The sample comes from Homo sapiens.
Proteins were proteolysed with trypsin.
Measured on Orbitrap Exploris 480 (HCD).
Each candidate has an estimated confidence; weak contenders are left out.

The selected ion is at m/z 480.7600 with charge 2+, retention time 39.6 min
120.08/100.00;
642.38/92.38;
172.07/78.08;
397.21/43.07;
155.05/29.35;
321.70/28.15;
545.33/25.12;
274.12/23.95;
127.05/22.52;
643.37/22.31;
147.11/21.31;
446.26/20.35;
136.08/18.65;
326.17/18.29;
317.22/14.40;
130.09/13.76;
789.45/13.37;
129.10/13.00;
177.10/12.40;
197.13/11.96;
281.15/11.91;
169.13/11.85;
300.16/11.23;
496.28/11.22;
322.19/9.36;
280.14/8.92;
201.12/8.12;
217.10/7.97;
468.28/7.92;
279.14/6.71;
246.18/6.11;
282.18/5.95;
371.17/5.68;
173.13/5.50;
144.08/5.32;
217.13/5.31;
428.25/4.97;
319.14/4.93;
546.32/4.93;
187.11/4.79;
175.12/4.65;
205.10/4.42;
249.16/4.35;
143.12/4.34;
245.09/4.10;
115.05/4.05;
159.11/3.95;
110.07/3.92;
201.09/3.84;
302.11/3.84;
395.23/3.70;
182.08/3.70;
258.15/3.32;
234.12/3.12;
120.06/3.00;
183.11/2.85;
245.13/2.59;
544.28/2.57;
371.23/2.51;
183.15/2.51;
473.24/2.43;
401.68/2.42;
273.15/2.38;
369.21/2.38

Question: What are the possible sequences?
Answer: GNFPVEAVK - 99%

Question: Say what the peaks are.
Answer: imm(F) at 120.08, y1-H2O at 129.10, y1-NH3 at 130.09, a2 at 144.08, y1 at 147.11, b2-NH3 at 155.05, PV-CO internal at 169.13, b2 at 172.07, PV internal at 197.13, EA internal at 201.09, FP-CO internal at 217.13, FP internal at 245.13, y2 at 246.18, VEA internal at 300.16, b3-NH3 at 302.11, y3 at 317.22, b3 at 319.14, y6++ at 321.70, PVE internal at 326.17, y7++ at 395.23, PVEA internal at 397.21, y4-H2O at 428.25, y4 at 446.26, FPVE internal at 473.24, PVEAV internal at 496.28, y5 at 545.33, y6 at 642.38, y7 at 789.45

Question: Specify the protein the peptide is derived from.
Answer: Pyruvate kinase PKLR (PKLR, P30613), residues 411 to 419.